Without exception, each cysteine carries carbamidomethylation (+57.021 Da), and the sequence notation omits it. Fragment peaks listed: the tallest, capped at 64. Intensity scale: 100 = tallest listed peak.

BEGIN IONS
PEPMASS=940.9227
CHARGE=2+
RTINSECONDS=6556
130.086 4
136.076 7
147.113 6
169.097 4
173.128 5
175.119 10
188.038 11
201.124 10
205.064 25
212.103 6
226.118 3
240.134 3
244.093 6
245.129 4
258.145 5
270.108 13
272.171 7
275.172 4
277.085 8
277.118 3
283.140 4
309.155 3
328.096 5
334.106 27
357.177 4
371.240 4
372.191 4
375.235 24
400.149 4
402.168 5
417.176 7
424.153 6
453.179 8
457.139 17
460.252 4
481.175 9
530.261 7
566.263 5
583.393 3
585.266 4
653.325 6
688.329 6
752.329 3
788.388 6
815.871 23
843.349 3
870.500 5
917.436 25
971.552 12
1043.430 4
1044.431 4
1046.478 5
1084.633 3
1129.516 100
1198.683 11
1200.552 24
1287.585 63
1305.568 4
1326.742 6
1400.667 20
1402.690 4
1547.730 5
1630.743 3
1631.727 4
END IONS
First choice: GM[Oxidation]EFLSAPDTYYDSLR
Posterior probability: 0.99
Mods: oxidation on M2
Precursor mass error: +0.5 ppm
Share of listed intensity explained: 66%
Backbone bonds with an ion: 10 of 15
Fragment ions: 136.08 (imm Y), 169.10 (int. AP), 173.13 (int. LS-CO), 175.12 (y1), 201.12 (int. LS), 205.06 (b2), 270.11 (b3-CH4SO), 277.09 (int. M[Oxidation]E), 277.12 (int. EF), 334.11 (b3), 375.24 (y3), 417.18 (b4-CH4SO), 424.15 (int. M[Oxidation]EF), 453.18 (a4), 481.18 (b4), 530.26 (b5-CH4SO), 653.33 (y5), 688.33 (b7-CH4SO), 752.33 (b7), 917.44 (y7), 1129.52 (y9), 1200.55 (y10), 1287.59 (y11), 1400.67 (y12), 1547.73 (y13)

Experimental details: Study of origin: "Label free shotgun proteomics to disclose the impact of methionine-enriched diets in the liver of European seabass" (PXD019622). The sample analysed here came from Dicentrarchus labrax. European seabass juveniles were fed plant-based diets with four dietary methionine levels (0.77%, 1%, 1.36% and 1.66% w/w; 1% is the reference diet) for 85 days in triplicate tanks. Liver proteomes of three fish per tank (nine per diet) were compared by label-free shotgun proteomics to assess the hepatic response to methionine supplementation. Conditions of this sample: material: liver; time: 85 days of feeding. Protease used: trypsin. The data come from Q Exactive.